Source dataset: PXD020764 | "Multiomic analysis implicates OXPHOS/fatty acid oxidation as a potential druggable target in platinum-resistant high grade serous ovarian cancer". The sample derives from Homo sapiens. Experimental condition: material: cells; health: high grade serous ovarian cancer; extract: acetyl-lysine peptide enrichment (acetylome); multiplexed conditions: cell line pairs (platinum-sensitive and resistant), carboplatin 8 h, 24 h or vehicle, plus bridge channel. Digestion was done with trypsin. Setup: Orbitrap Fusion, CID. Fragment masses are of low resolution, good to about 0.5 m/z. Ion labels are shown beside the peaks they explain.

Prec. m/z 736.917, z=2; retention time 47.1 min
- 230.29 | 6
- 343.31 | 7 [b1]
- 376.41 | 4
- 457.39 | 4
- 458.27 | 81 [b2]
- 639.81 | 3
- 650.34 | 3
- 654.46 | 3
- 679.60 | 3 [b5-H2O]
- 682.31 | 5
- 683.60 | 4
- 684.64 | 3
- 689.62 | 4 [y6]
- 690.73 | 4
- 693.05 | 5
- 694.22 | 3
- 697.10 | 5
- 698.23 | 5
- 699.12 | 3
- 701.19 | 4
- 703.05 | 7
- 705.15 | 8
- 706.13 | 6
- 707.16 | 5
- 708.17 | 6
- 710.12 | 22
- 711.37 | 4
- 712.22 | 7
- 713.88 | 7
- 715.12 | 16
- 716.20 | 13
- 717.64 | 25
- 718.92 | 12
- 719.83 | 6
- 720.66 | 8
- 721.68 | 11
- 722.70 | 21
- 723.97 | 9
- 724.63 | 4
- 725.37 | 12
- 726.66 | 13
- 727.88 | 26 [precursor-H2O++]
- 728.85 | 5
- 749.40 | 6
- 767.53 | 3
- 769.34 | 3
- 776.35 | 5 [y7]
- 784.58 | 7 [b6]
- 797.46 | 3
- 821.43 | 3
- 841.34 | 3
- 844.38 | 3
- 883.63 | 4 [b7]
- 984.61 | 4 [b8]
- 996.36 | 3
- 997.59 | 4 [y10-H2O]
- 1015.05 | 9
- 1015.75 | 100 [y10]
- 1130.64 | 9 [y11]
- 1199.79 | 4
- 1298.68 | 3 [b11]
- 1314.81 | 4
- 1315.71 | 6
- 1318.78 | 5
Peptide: (+229.16)-LDPAASVTGSK(+42.01)R
How sure: 0.99
Next best: nothing close
PTMs: a TMT 6/10/11-plex tag on the N-terminus and acetylation on K11 | Formula: C60[13C]4H110N17[15N]O21 | Monoisotopic mass: 1471.8197 Da | Share of listed intensity explained: 42% | Cleavages seen: 7 of 11 | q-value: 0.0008 | From protein: Proliferation marker protein Ki-67 (MKI67, P46013) | Measured neutral mass: 1471.819 Da | Residues the ladder does not order: P3-A5, G9-K11